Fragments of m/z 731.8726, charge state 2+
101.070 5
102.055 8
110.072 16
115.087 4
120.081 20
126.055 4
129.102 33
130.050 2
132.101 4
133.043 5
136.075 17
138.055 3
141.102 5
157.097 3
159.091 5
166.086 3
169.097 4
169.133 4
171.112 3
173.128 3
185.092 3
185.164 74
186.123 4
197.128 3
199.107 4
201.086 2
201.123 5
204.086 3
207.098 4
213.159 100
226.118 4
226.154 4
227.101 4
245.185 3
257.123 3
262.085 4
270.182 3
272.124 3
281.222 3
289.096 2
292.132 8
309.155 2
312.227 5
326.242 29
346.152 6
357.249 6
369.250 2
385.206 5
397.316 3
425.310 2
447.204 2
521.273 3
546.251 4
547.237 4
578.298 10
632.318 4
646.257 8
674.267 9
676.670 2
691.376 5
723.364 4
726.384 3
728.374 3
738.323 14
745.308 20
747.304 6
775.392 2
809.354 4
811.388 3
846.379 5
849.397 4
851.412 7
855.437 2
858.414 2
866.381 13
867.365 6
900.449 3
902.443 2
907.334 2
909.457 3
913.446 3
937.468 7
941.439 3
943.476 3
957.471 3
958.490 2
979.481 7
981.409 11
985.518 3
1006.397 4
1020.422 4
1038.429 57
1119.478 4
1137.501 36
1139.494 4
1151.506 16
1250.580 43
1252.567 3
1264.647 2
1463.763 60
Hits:
- LVIVGDGAC(+57.02)GKTC(+57.02)L (high, 99%)
Modified residues: carbamidomethylation on C9 and carbamidomethylation on C13; Formula: C61H107N17O20S2; Calculated mass: 1461.7320 Da; Error: -0.9 ppm; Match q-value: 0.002; Measured neutral mass: 1461.731 Da; Order not shown by the fragments: L1-V2, K11-T12
Fragment assignments: 129.102 int(VG-CO), 132.101 y_1, 133.043 immonium C(cam), 157.097 int(VG), 185.164 a_2, 186.123 int(GK), 213.159 b_2, 262.085 int(TC(+57.02)), 270.182 int(IVG), 272.124 int(VGD), 289.096 int(GAC(+57.02)), 292.132 y_2, 312.227 int(VIV), 326.242 b_3, 346.152 int(C(+57.02)GK), 369.250 int(VIVG), 385.206 int(IVGD), 397.316 a_4, 425.310 b_4, 521.273 y_4, 578.298 y_5, 738.323 y_6, 809.354 y_7, 866.381 y_8, 981.409 y_9, 1020.422 y_10-H2O, 1038.429 y_10, 1119.478 y_11-H2O, 1137.501 y_11, 1250.580 y_12

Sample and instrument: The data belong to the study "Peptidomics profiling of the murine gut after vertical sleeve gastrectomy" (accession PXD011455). The sample derives from Mus musculus. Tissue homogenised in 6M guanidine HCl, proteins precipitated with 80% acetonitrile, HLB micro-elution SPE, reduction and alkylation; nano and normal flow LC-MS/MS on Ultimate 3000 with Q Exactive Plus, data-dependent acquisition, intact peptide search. Experimental condition: extract: 80% acetonitrile supernatant, HLB solid phase extraction, reduced and alkylated peptides. The peptides went into the measurement without being digested by a protease.